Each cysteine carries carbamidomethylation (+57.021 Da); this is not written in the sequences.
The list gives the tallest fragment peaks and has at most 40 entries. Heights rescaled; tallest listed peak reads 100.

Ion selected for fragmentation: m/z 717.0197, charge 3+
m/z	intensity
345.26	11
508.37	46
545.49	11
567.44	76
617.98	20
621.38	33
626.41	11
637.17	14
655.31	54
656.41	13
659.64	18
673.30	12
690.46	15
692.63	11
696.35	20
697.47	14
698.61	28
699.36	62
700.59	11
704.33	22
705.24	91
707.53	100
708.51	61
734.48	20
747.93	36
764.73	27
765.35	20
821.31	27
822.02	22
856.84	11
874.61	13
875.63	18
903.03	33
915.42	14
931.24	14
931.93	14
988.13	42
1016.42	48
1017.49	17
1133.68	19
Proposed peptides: {"M(ox)GTYWPYTPSSQLLYGLR": "good, 90%"}
Formula: C100H145N23O28S
Theoretical neutral mass: 2148.0350 Da
Bonds covered: 9 of 17
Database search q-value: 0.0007
Order not shown by the fragments: M1-W5, P9-Q12, G16-L17
Fragment matches: 345.26 [y(3)], 508.37 [y(4)], 567.44 [y(10)^2+], 617.98 [y(11)^2+], 621.38 [y(5)], 655.31 [b(5)], 656.41 [b(5) iso1], 690.46 [y(12)-18^2+], 699.36 [y(12)^2+], 734.48 [y(6)], 747.93 [y(13)^2+], 764.73 [b(13)^2+], 821.31 [b(14)^2+], 903.03 [b(15)^2+], 915.42 [b(7)], 988.13 [b(17)^2+], 1016.42 [b(8)], 1017.49 [b(8) iso1], 1133.68 [y(10)]

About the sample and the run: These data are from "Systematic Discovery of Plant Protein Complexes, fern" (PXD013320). The sample was sourced from Ceratopteris richardii. Conditions of this sample: run type: fraction series; material: frond extract; extract: native extract, size exclusion chromatography. enzyme=trypsin. Measured on Orbitrap Fusion. Fragments were measured at unit resolution, so match them within 0.5 m/z.